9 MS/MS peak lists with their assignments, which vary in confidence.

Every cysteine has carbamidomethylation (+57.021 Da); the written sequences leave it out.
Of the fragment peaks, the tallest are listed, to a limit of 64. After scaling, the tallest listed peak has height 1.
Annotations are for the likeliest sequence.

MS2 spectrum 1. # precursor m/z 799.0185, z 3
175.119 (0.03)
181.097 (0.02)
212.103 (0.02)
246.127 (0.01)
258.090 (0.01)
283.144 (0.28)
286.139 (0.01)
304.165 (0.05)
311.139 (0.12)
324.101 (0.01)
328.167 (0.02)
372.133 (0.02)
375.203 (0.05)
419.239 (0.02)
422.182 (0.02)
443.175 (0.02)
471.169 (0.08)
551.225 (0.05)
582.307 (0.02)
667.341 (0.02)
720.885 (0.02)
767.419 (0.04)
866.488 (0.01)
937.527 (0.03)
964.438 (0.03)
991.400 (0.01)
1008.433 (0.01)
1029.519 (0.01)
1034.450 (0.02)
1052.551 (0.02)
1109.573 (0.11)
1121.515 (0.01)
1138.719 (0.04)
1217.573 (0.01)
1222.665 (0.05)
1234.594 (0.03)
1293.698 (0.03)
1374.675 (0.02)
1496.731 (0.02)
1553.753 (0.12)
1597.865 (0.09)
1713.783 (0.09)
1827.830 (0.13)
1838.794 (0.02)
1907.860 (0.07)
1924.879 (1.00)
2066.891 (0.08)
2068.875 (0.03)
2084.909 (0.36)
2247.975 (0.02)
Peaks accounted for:
175.12 y1+ +R
422.18 y3+ +SC
551.23 y4+ +E
1008.43 y7+ +WRD
1121.52 y8+ +I
1234.59 y9+ +L
667.34 y10++ +V
1496.73 y11+ +Y
1553.75 y12+ +G
1713.78 y13+ +C
1827.83 y14+ +N
1924.88 y15+ +P
2084.91 y16+ +C
2247.98 y17+ +Y
311.14 b2+ +FY
471.17 b3+ +C
991.40 y7-NH3+
1217.57 y9-NH3+
1907.86 y15-NH3+
2066.89 y16-H2O+
1034.45 y16-NH3++
283.14 a2+
443.18 a3+
212.10 int PN
258.09 int CP
324.10 int YC
372.13 int CPN
Candidate: FYCPNCGYVLIWRDESCR
Reliability: 99%
Other contenders: n/a
Error: -0.3 ppm
Explained intensity: 78%
Neutral mass: 2394.034 Da

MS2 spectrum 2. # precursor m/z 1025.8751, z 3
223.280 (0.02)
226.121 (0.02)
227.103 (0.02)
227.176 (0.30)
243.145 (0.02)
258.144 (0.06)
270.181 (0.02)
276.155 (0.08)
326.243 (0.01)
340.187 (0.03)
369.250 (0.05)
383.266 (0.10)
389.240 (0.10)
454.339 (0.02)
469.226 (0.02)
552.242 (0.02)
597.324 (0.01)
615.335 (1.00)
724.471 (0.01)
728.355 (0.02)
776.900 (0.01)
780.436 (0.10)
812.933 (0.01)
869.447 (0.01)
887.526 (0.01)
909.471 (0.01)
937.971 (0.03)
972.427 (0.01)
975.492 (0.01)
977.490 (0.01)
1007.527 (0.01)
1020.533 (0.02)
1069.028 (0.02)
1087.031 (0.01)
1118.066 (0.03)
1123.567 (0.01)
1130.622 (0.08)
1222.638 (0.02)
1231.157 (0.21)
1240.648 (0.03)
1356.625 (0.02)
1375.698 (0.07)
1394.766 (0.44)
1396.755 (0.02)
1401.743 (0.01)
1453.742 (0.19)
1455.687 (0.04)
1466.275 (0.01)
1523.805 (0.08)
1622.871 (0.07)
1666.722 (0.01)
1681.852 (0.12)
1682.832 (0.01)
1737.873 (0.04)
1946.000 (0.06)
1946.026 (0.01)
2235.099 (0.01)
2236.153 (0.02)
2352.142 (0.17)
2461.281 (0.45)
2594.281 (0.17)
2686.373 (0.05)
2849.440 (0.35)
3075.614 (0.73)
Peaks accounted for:
276.16 y2+ +EK
389.24 y3+ +I
615.34 y5+ +PE
1394.77 y12+
1523.81 y13+ +E
1622.87 y14+ +V
869.45 y15++ +D
1946.00 y17+ +AH
2352.14 y20+ +YQD
2594.28 y22+ +NK
1375.70 y24++ +GV
2849.44 y25+ +V
227.18 b2+ +II
326.24 b3+ +V
383.27 b4+ +G
724.47 b7+ +VNK
887.53 b8+ +Y
1130.62 b10+ +QD
1453.74 b13+ +AHD
776.90 b14++ +V
1681.85 b15+ +E
2461.28 b22+
1231.16 b22++
258.14 y2-H2O+
597.32 y5-H2O+
1222.64 b22-NH3++
3075.61 prec+
227.10 int EP
243.15 int NK
270.18 int IVG
340.19 int PEI
369.25 int IVGV
469.23 int PEIE
Candidate: IIVGVNKYQDAHDVEPALNRIDPEIEK
Reliability: 99%
Other contenders: n/a
Error: -0.1 ppm
Explained intensity: 88%
Neutral mass: 3074.603 Da

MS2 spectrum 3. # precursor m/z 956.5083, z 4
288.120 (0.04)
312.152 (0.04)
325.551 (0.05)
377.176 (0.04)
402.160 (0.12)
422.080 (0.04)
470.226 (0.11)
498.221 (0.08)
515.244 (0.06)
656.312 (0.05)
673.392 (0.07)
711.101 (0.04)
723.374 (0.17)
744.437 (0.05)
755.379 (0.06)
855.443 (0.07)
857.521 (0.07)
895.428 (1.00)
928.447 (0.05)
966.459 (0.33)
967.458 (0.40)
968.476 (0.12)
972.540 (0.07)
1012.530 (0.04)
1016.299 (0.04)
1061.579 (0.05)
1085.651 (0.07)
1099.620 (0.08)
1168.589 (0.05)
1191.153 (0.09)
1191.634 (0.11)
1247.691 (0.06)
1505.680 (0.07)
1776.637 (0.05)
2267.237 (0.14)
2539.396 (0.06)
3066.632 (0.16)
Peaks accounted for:
673.39 y6+
744.44 y7+ +A
857.52 y8+ +L
972.54 y9+ +D
1085.65 y10+ +L
1191.15 y23++
1247.69 y24++ +L
3066.63 y29+
288.12 b3+ +TGE
402.16 b4+ +N
515.24 b5+ +I
498.22 b5-NH3+
Candidate: TGENIEIESDQLLLATGRVPNSDTLALDLAGVRVDK
Reliability: 90%
Other contenders: n/a
Error: +0.8 ppm
Explained intensity: 22%
Neutral mass: 3822.004 Da

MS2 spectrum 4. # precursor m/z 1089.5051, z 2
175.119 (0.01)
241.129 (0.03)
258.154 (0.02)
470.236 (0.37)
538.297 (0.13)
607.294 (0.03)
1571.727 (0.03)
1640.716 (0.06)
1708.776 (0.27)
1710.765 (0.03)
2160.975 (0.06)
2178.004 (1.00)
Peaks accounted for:
175.12 y1+ +R
538.30 y4+ +LYS
1571.73 y13+
1708.78 y14+ +H
258.15 b2+ +TR
470.24 b4+ +PD
607.29 b5+ +H
1640.72 b14+
241.13 b2-NH3+
2178.00 prec+
Candidate: TRPDHPEVGNQMYDLYSR
Reliability: 90%
Other contenders: n/a
Error: -0.2 ppm
Explained intensity: 96%
Neutral mass: 2176.996 Da

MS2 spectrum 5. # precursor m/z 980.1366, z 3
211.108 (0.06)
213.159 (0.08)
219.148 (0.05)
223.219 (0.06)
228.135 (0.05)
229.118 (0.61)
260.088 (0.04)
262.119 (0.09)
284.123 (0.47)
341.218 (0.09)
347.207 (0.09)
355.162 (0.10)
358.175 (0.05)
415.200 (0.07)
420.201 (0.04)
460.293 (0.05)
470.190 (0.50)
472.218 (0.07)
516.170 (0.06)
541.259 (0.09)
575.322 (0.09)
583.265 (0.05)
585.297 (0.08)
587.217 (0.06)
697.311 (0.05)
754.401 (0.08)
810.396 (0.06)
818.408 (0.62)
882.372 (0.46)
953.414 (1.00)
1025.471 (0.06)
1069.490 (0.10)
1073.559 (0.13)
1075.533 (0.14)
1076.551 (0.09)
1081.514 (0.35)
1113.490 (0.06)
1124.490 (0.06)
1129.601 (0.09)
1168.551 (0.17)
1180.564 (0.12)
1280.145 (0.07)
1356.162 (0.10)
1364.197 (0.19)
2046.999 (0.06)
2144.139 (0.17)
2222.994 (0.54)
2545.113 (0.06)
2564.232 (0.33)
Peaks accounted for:
420.20 y3+ +MNR
882.37 y7+
953.41 y8+ +A
1081.51 y9+ +K
541.26 y9++
1180.56 y10+ +V
2222.99 y19+
1168.55 y20++ +L
229.12 b2+ +EV
697.31 y12-NH3++
211.11 b2-H2O+
358.18 b3-H2O+
415.20 b4-H2O+
472.22 b5-H2O+
585.30 b6-H2O+
228.14 int GGL
262.12 int FGG
341.22 int GGLL
Candidate: EVFGGLLSSFFKDTDDVKAGFEEMNR
Reliability: 90%
Other contenders: n/a
Error: +0.8 ppm
Explained intensity: 49%
Neutral mass: 2937.388 Da

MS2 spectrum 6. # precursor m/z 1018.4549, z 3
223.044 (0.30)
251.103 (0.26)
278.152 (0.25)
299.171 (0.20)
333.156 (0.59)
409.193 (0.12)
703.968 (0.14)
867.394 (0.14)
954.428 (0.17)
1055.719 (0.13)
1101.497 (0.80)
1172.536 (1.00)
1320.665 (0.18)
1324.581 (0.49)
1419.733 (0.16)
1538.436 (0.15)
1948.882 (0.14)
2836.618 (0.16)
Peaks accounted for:
278.15 y2+ +MK
409.19 y3+ +M
867.39 y7+
954.43 y8+ +S
1101.50 y9+ +F
1172.54 y10+ +A
251.10 a2+
333.16 int FGQ
Candidate: DYKPDRPM[Oxidation]SPFGQNTMAFSSIEEMMK
Reliability: 45%
Other contenders: DYKPDRPMSPFGQNTM[Oxidation]AFSSIEEMMK, probability 15%; something unlisted, probability 40%
Neutral mass: 3052.343 Da

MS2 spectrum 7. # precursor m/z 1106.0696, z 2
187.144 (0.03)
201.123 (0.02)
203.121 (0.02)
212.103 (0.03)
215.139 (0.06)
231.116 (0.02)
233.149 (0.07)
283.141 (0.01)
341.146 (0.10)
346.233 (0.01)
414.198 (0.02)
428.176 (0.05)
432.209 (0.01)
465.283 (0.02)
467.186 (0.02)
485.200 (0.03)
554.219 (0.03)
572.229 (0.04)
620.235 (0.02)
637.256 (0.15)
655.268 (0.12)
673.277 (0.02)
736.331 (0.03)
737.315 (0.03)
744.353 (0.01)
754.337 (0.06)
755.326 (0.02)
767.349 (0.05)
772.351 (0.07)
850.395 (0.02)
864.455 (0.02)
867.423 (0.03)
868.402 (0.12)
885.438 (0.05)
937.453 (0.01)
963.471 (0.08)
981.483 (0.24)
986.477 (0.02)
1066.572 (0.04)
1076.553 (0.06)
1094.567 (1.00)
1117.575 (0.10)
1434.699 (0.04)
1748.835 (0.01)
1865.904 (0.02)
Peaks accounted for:
233.15 y2+ +TI
346.23 y3+ +I
1117.58 y11+
231.12 b2+ +MV
767.35 b7+
868.40 b8+ +T
981.48 b9+ +L
1094.57 b10+ +I
1434.70 b13+ +PNE
1865.90 b18+
215.14 y2-H2O+
963.47 b9-H2O+
1076.55 b10-H2O+
1748.84 b17-H2O+
203.12 a2+
1066.57 a10+
201.12 int TV
212.10 int PN
341.15 int PNE
428.18 int PNES
465.28 int HTLI
485.20 int PNESG
572.23 int PNESGS
Candidate: MVAQAEHTLIPNESGSTVITI
Reliability: 90%
Other contenders: n/a
Error: -0.3 ppm
Explained intensity: 73%
Neutral mass: 2210.125 Da

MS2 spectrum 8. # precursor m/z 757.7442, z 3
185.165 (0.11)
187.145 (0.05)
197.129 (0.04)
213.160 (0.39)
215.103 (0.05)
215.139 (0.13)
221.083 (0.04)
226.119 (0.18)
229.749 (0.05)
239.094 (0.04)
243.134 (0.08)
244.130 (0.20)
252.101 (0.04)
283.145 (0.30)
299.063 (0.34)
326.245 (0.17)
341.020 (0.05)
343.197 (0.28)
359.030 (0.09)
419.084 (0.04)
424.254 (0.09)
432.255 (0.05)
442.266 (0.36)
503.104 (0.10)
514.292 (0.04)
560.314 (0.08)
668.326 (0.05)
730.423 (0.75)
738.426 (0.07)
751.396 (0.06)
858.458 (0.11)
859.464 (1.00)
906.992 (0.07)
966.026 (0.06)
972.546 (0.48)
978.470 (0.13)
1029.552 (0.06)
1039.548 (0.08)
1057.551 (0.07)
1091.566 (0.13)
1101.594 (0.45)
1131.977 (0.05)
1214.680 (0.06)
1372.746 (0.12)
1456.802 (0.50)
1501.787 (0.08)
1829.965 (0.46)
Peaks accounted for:
432.26 y3+ +REK
560.31 y4+ +Q
730.42 y6+ +GI
859.46 y7+ +E
972.55 y8+ +I
1101.59 y9+ +E
1214.68 y10+ +L
1372.75 y12+ +GT
1501.79 y13+ +E
751.40 y13++
858.46 y15++ +TI
1829.97 y16+ +N
215.10 b2+ +VD
343.20 b3+ +K
442.27 b4+ +V
1057.55 b10+
424.25 b4-H2O+
1039.55 b10-H2O+
1029.55 a10+
187.15 int TI-CO
197.13 int TI-H2O
215.14 int TI
243.13 int IE
244.13 int DK
Candidate: VDKVNTIEGTLEIEGIQREK
Reliability: 99%
Other contenders: n/a
Error: -0.4 ppm
Explained intensity: 63%
Neutral mass: 2270.211 Da

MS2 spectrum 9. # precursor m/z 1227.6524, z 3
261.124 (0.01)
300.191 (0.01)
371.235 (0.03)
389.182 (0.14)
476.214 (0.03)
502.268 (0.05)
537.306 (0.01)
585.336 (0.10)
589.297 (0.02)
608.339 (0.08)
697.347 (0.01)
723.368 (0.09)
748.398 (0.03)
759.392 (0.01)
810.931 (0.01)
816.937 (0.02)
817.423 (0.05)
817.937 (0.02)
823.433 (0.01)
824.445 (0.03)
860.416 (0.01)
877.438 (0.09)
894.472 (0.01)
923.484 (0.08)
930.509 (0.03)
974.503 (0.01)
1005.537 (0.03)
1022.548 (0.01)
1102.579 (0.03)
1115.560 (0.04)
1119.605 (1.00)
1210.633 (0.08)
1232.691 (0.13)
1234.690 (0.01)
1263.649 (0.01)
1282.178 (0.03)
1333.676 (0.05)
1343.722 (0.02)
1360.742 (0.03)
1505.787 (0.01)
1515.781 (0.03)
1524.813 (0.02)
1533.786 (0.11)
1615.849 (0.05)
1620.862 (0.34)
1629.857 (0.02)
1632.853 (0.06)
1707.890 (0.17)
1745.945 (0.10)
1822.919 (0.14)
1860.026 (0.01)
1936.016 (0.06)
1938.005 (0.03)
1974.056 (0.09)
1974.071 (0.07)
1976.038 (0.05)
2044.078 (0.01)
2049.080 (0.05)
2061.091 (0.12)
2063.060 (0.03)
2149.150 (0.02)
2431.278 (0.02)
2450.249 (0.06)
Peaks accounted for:
537.31 y4+
608.34 y5+ +A
723.37 y6+ +D
923.48 y8+ +TV
1022.55 y9+ +V
1119.61 y10+ +P
1232.69 y11+ +I
1360.74 y12+ +Q
1620.86 y14+ +PY
810.93 y14++
1707.89 y15+ +S
1822.92 y16+ +D
1936.02 y17+ +L
2049.08 y18+ +L
371.24 b3+ +ITR
585.34 b5+ +VD
748.40 b6+ +Y
877.44 b7+ +E
1005.54 b8+ +K
1333.68 b11+ +QEA
1533.79 b13+ +TV
1632.85 b14+ +V
816.94 b14++
1745.95 b15+ +L
1974.06 b17+ +LD
2061.09 b18+ +S
1629.86 b29++
1102.58 y10-NH3+
1343.72 y12-NH3+
1505.79 y13-H2O+
860.42 b7-NH3+
1515.78 b13-H2O+
1615.85 b14-NH3+
2044.08 b18-NH3+
2431.28 b21-H2O+
261.12 int PY
300.19 int TVV
389.18 int PYQ
476.21 int SPYQ
502.27 int PYQI
Candidate: ITRVDYEKQEATVVLLDSPYQIPVTVDANYLK
Reliability: 99%
Other contenders: n/a
Error: +0.1 ppm
Explained intensity: 84%
Neutral mass: 3679.935 Da

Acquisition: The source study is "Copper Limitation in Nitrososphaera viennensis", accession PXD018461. The sample was obtained from Nitrososphaera viennensis EN76. The digestion used trypsin. Measured on Q Exactive Plus. Processing: isotope clusters collapsed and converted to charge 1; other peaks left as measured.